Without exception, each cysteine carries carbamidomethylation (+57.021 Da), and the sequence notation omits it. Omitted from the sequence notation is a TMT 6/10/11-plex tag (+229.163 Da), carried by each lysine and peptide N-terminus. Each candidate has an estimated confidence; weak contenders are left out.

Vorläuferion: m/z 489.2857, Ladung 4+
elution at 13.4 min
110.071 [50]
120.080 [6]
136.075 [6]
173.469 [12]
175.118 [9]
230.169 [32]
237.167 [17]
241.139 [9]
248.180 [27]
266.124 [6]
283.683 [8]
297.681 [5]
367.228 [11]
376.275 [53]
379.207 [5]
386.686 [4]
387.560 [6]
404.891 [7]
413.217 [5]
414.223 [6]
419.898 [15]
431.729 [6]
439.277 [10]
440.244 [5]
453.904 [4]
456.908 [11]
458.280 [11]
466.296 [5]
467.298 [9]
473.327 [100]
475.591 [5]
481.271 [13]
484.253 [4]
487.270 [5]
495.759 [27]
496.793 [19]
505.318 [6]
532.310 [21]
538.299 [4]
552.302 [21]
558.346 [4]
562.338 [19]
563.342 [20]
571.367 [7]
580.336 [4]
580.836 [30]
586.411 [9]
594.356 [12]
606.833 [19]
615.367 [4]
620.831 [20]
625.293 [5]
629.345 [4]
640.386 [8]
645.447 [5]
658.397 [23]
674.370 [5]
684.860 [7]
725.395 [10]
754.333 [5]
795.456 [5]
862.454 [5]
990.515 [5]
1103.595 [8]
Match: HNLMHQLHQLPK - secure
PTMs: only the fixed ones | Molecular formula: C82[13C]8H146N24[15N]2O20S | Calculated monoisotopic mass: 1953.1137 Da | Precursor mass error: +0.0 ppm | Share of listed intensity explained: 55% | Bond coverage: 11 of 11 | Species: Chaetomium thermophilum | Precursor neutral mass: 1953.114 Da | Order not fixed by the main ion series: none
Marked peaks:
H immonium	110.071
cleaved tag	230.169
y(2)++	237.167
b(2)++	241.139
HQ internal	266.124
b(3)++	297.681
b(1)	367.228
y(1)	376.275
HQL internal	379.207
b(8)+++	414.223
b(5)++	431.729
b(9)+++	456.908
y(2)	473.327
b(2)	481.271
b(6)++	495.759
b(7)++	552.302
y(3)	586.411
b(3)	594.356
y(8)++	615.367
b(8)++	620.831
b(9)++	684.860
b(4)	725.395
b(5)	862.454
b(6)	990.515
b(7)	1103.595

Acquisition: organism=Thermochaetoides thermophila. Conditions of this sample: strain: CGMCC 3.17990; material: mycelium; medium: CCM medium; time: 3 days growth; temperature: 30, 50 and 55 °C mixed in one TMT set; fraction: 8. Protease for the digest: trypsin. Measured on Q Exactive Plus (HCD).